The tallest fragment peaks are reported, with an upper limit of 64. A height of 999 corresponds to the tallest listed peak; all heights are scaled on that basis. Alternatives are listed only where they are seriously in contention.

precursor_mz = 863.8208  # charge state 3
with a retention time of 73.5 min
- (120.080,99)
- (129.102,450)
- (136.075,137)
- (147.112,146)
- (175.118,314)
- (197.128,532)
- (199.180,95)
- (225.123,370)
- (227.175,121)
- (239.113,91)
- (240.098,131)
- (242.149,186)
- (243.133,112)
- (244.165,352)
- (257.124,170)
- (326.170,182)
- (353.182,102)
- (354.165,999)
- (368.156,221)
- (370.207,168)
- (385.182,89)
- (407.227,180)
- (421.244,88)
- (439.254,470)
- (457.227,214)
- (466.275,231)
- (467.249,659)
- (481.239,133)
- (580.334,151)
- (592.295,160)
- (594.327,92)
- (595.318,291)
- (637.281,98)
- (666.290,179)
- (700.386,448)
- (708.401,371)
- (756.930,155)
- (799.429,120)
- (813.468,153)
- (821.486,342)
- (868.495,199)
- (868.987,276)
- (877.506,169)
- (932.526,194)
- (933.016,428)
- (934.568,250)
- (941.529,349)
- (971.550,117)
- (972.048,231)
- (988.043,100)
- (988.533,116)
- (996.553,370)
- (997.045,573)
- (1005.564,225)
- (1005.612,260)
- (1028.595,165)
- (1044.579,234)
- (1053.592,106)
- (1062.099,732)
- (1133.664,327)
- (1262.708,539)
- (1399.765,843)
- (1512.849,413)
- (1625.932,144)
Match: [Gln->pyro-Glu]-QLEILQQQLLHEQALLLEYKR
Certainty: 0.99
PTMs: cyclisation to pyroglutamate on the N-terminus
Explained intensity: 75%
Protein's organism: Homo sapiens
Measured neutral mass: 2588.441 Da
Explained peaks: 136.075 [Y immonium]; 175.118 [y1]; 197.128 [a2]; 199.180 [internal-IL-28]; 225.123 [b2]; 227.175 [internal-IL]; 242.149 [internal-LQ]; 243.133 [internal-LE]; 257.124 [internal-QQ]; 326.170 [a3]; 354.165 [b3]; 370.207 [internal-LQQ]; 385.182 [internal-QQQ]; 439.254 [a4]; 466.275 [y3]; 467.249 [b4]; 580.334 [b5]; 595.318 [y4]; 700.386 [y11^2+]; 756.930 [y12^2+]; 813.468 [y13^2+]; 821.486 [y6]; 868.495 [y14-18^2+]; 868.987 [y14-17^2+]; 877.506 [y14^2+]; 932.526 [b16-18^2+]; 933.016 [b16-17^2+]; 934.568 [y7]; 941.529 [b16^2+]; 996.553 [y16-18^2+]; 997.045 [y16-17^2+]; 1005.564 [y16^2+]; 1005.612 [y8]; 1062.099 [y17^2+]; 1133.664 [y9]; 1262.708 [y10]; 1399.765 [y11]; 1512.849 [y12]; 1625.932 [y13]

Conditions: The sample comes from Homo sapiens. Experimental condition: clinical group: histologically normal; time: fetal; material: heart; extract: basic reversed-phase peptide fractionation; method: basic reversed-phase fractionation, LTQ Orbitrap Elite; fraction: 19. Enzymatic digestion was performed using trypsin. Fragmentation was done with HCD.